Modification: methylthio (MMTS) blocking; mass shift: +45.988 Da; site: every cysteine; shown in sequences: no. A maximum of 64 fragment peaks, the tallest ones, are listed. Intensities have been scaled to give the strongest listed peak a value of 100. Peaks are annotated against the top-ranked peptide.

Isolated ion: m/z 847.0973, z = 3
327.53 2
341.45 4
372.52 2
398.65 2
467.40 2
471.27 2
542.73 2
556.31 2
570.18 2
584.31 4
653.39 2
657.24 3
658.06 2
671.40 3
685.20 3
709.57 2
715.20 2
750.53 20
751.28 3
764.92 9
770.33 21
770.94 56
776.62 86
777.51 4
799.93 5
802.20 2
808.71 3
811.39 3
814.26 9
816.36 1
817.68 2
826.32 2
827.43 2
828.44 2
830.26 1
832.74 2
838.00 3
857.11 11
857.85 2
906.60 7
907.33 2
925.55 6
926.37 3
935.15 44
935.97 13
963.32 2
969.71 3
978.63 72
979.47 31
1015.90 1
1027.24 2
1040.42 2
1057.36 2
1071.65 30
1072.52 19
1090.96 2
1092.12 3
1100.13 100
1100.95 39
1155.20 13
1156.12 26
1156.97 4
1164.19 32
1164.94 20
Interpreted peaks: 750.53 [y14++] | 799.93 [y15++ +V] | 857.11 [y16++ +N] | 906.60 [y17++ +V] | 935.15 [y18++ +G] | 978.63 [y19++ +S] | 1071.65 [y20++ +W] | 1100.13 [y21++ +G] | 1164.19 [y22++ +Q] | 776.62 [y22+++] | 814.26 [y23+++ +I] | 584.31 [b5+] | 827.43 [b8+ +SGV] | 1040.42 [b10+ +NV] | 1155.20 [y22-H2O++]
Match: VIQGWSGVNVGEDDNPSKNPVLSK 0.99
Mods: none | Formula: C110H175N31O38 | Intensity explained: 57% | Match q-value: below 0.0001 | Protein: UTP--glucose-1-phosphate uridylyltransferase (A0A7S5LK73) | Residues: 2-25 | Protein's organism: Bemisia tabaci | Measured neutral mass: 2538.270 Da

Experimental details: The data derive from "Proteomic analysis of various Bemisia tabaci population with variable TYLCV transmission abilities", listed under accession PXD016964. The analysed material came from Bemisia tabaci. Protease used: trypsin. The instrument in this experiment was LTQ Orbitrap Velos. Fragments were measured at unit resolution, so match them within 0.5 m/z.